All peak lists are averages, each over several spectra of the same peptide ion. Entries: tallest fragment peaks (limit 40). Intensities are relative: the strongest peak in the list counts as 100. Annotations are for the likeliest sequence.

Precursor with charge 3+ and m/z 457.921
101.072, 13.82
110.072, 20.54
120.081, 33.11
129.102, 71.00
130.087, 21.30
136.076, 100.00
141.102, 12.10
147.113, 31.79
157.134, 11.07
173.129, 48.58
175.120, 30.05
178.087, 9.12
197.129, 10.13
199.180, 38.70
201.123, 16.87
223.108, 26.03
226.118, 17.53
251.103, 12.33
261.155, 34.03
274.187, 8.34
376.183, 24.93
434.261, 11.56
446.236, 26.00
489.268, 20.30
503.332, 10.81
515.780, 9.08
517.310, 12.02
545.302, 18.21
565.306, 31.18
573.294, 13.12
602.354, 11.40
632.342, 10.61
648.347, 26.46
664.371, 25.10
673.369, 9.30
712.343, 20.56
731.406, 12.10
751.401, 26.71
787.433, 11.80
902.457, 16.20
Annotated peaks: 147.11: y_1 +K, 261.16: y_3 +GG, 376.18: y_4 +D, 489.27: y_5 +I, 602.35: y_6 +I, 787.43: y_8 +GQ, 902.46: y_9 +D, 515.78: y_10^2 +K, 573.29: y_11^2 +D, 129.10: y_1-H2O, 130.09: y_1-NH3, 199.18: a_2, 101.07: Imm-Q
Top hit: LLDKDGQIIDGGK
Certainty: 99%
Mods: none | Calculated monoisotopic mass: 1370.7405 Da | Matched intensity: 35% | Bonds covered: 9 of 12 | Species: Escherichia coli | Residues whose order the peaks leave open: G6-Q7

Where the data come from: The sample was obtained from Escherichia coli. Spectra were acquired by HCD fragmentation.